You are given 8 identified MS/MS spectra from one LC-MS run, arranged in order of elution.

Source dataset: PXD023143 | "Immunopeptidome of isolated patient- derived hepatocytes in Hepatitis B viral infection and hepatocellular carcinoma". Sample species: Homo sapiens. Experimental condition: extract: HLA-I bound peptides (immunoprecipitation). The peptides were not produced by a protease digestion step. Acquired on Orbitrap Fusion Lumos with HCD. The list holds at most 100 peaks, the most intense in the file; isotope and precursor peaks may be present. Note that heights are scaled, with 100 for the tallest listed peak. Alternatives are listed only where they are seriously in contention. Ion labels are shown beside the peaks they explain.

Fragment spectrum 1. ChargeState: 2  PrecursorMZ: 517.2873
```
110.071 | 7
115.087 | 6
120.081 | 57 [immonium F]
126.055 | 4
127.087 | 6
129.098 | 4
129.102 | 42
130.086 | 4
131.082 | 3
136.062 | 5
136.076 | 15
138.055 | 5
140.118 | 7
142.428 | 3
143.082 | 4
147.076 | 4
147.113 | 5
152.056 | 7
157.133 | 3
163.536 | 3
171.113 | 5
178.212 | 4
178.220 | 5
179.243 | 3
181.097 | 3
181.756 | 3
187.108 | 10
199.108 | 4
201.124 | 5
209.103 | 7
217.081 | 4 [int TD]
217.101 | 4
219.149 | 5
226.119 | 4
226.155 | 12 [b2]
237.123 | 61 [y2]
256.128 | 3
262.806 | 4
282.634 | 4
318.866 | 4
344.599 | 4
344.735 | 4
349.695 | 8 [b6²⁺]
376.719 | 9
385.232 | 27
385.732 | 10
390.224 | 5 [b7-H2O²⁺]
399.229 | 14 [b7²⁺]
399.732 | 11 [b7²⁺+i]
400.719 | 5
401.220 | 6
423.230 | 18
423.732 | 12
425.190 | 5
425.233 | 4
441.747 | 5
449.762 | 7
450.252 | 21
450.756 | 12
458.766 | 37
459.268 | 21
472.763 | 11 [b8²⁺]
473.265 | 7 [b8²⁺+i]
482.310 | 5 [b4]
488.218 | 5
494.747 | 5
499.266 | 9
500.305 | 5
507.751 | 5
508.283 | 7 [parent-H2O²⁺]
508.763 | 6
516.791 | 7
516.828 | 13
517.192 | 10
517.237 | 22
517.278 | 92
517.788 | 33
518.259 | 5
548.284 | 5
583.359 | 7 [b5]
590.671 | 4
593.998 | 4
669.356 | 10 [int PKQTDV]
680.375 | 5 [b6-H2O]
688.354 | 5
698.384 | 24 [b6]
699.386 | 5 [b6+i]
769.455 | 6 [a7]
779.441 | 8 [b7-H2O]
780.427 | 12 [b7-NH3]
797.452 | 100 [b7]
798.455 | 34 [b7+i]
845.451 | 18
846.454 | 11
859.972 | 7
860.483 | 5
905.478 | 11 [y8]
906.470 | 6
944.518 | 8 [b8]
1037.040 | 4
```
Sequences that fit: {"KPKQTDVFA": "99%"}
PTMs: none
Calculated monoisotopic mass: 1032.5604 Da

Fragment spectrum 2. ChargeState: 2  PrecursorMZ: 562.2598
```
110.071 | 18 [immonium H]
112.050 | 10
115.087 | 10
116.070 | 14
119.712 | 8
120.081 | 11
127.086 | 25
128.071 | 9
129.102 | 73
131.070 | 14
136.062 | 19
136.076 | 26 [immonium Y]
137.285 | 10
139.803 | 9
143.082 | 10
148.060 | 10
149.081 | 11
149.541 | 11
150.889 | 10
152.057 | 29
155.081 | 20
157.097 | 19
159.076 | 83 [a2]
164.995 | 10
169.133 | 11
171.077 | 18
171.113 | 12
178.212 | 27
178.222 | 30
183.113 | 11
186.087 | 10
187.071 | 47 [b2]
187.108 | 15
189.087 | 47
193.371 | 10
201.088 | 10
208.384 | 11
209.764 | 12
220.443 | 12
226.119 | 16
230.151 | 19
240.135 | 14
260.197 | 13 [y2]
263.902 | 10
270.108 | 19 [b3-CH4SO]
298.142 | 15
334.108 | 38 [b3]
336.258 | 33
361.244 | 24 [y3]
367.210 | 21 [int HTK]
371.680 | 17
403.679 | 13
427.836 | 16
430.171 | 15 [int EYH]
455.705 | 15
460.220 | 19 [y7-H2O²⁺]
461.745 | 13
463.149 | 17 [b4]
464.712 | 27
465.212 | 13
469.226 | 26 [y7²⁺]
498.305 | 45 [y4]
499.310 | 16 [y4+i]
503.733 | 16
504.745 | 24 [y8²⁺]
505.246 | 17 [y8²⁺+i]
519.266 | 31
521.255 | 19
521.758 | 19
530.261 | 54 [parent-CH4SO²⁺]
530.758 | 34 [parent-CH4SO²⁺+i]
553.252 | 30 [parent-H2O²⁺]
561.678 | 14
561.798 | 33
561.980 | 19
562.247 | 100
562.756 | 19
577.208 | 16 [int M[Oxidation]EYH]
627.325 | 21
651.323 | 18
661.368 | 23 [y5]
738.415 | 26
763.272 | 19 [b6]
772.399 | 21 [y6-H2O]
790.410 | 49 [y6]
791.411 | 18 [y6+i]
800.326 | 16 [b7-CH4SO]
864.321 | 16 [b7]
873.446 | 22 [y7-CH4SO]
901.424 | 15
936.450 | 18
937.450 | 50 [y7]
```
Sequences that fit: {"DAM[Oxidation]EYHTKI": "99%"}
PTMs: oxidation on M3
Calculated monoisotopic mass: 1122.5016 Da

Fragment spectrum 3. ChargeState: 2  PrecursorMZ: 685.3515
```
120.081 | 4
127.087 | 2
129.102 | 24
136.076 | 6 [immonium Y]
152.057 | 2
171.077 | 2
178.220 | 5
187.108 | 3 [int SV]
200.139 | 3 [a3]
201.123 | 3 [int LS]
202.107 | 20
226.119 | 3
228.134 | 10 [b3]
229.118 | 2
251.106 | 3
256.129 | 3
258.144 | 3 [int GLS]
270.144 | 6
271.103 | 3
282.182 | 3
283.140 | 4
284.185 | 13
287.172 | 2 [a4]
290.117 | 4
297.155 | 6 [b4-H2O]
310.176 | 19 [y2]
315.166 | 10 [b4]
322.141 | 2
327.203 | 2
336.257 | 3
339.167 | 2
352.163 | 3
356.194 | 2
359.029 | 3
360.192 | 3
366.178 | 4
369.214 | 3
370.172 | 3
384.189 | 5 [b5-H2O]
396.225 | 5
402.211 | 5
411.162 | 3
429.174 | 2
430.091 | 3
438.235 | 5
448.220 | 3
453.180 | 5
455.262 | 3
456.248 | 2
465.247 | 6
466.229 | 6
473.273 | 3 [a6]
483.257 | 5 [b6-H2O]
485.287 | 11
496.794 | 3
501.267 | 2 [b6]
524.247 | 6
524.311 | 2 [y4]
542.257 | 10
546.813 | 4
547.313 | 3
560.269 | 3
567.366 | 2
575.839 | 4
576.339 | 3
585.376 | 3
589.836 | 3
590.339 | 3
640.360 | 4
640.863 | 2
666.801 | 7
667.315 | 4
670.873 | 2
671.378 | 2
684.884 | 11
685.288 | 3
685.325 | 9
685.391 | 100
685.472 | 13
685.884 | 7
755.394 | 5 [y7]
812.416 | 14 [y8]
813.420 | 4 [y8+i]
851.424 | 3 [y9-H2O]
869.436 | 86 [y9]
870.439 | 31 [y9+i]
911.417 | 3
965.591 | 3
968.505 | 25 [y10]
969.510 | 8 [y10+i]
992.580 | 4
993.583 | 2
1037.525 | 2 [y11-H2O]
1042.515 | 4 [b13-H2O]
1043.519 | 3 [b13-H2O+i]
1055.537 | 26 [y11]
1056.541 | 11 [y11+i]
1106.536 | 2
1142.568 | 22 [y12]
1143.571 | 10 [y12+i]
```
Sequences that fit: {"GGLSSVGGGSSTIKY": "99%"}
PTMs: none
Calculated monoisotopic mass: 1368.6885 Da

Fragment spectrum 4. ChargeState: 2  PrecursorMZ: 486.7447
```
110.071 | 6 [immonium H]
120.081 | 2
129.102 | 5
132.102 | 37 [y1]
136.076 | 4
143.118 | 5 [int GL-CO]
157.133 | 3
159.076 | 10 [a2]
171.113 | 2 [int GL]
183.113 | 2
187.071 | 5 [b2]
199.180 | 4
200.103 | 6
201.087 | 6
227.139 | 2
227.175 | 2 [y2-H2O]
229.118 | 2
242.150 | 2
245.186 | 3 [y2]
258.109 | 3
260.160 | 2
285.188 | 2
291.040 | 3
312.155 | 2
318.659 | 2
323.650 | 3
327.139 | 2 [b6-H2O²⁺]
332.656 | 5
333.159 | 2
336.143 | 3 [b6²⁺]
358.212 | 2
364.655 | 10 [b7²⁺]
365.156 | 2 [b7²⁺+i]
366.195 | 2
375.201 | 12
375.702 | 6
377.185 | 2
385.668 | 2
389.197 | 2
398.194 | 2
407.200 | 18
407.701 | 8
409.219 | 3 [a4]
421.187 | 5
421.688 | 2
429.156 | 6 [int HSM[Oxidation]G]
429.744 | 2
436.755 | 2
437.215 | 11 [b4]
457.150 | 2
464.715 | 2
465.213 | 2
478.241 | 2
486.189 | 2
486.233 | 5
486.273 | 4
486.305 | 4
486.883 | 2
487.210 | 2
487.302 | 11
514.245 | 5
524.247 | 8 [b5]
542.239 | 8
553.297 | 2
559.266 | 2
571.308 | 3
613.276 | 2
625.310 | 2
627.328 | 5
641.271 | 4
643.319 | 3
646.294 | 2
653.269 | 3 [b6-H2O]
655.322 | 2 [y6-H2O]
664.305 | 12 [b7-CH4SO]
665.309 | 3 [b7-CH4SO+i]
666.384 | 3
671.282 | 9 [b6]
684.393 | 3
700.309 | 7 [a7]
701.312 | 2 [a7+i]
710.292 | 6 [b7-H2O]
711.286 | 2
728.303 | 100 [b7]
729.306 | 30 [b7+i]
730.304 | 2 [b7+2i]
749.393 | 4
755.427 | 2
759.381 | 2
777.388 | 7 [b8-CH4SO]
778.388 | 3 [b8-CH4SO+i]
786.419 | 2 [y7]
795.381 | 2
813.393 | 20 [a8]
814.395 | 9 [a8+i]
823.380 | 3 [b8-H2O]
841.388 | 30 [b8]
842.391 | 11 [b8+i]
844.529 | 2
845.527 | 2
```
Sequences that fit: {"DAIHSM[Oxidation]GLI": "99%"}
PTMs: oxidation on M6
Calculated monoisotopic mass: 971.4746 Da

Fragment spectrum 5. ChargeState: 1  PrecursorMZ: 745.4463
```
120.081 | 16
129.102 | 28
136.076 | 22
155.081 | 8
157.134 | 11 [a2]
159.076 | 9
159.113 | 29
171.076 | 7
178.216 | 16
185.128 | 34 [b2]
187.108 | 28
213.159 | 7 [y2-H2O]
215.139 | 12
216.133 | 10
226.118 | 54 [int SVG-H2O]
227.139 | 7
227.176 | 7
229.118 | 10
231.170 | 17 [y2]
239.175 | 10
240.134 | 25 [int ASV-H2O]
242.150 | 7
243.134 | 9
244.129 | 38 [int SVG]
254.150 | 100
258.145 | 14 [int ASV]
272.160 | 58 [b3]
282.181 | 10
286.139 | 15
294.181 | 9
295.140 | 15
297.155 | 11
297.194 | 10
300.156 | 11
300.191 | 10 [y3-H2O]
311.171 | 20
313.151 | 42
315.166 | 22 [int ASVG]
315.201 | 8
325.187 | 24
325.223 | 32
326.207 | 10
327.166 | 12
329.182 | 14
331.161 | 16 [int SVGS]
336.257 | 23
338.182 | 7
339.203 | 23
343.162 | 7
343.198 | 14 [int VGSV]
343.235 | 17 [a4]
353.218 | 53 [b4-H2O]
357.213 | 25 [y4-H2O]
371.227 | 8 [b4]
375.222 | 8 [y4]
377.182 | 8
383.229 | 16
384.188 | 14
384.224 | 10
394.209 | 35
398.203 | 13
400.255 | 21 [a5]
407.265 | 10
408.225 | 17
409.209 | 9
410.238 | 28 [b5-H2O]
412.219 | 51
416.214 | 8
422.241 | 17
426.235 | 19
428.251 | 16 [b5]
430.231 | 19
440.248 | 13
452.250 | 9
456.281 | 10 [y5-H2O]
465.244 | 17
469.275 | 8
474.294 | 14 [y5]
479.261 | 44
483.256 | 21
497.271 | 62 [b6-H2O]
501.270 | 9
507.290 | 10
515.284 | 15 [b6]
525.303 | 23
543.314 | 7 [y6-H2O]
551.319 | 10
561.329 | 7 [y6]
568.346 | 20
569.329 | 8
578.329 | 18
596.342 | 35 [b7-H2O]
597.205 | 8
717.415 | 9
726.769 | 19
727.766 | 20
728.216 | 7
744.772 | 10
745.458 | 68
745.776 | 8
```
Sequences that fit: {"LASVGSVL": "98%"}
PTMs: none
Calculated monoisotopic mass: 744.4382 Da

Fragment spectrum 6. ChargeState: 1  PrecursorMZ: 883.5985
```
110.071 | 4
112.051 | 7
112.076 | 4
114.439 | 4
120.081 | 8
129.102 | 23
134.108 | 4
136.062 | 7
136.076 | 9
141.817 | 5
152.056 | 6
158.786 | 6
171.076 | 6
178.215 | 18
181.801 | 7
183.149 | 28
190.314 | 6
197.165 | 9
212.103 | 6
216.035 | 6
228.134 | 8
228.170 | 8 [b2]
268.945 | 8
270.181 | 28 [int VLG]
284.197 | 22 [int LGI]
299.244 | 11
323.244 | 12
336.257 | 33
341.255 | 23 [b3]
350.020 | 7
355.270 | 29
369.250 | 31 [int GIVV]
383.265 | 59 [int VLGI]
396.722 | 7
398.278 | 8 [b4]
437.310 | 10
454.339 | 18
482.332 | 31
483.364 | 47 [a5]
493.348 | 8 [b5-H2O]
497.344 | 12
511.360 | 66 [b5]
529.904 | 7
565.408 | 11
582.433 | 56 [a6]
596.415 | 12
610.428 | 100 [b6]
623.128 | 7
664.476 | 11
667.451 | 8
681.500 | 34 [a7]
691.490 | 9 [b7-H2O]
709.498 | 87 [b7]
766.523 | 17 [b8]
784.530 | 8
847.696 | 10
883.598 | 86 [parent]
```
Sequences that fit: {"KVLGIVVGV": "99%"}
PTMs: none
Calculated monoisotopic mass: 882.5902 Da

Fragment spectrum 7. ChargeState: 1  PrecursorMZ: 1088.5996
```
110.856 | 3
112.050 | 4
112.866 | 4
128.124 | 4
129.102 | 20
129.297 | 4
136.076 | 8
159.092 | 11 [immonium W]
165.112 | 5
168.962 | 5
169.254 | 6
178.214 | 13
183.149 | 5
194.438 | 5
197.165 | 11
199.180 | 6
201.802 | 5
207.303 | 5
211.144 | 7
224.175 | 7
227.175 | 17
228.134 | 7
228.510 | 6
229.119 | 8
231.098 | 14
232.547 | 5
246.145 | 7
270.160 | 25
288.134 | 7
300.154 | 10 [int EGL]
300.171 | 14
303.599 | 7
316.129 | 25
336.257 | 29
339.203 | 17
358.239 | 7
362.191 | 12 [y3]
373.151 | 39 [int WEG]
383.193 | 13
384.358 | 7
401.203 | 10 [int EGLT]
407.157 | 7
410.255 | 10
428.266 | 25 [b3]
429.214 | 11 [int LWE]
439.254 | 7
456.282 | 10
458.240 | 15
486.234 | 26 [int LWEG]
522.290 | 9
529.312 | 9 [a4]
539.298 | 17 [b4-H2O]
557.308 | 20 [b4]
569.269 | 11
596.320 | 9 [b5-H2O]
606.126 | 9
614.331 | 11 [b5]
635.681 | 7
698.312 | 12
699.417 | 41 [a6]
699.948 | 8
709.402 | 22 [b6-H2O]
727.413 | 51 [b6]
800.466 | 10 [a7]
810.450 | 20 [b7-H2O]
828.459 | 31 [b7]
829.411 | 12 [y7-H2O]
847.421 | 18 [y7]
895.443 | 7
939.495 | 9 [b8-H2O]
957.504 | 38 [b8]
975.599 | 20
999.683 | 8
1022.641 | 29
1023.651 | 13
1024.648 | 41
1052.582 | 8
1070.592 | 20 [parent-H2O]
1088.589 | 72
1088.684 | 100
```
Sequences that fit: {"KLWEGLTEL": "99%"}
PTMs: none
Calculated monoisotopic mass: 1087.5914 Da

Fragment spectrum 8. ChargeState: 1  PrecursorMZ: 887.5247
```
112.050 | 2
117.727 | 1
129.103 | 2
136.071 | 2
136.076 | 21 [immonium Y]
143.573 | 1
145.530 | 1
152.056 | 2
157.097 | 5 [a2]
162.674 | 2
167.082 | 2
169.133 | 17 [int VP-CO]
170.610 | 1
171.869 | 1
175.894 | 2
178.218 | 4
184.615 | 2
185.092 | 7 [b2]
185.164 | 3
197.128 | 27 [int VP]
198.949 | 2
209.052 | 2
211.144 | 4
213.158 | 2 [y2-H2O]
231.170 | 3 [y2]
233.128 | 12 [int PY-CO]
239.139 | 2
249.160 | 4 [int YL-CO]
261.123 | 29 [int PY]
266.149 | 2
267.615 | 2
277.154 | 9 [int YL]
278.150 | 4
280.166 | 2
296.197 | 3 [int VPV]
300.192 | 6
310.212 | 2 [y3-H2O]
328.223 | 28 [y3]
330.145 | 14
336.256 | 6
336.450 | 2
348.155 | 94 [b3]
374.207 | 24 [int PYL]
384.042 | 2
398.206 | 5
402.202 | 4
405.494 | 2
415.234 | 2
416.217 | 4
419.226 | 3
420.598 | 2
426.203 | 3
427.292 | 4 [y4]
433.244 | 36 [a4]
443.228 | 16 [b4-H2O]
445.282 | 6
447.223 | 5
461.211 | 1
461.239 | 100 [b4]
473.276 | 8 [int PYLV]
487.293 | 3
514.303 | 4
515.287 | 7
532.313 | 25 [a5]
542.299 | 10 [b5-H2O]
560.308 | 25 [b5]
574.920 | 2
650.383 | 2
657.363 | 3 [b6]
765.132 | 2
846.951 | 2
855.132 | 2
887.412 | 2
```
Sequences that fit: {"SPYLVPVI": "99%"}
PTMs: none
Calculated monoisotopic mass: 886.5164 Da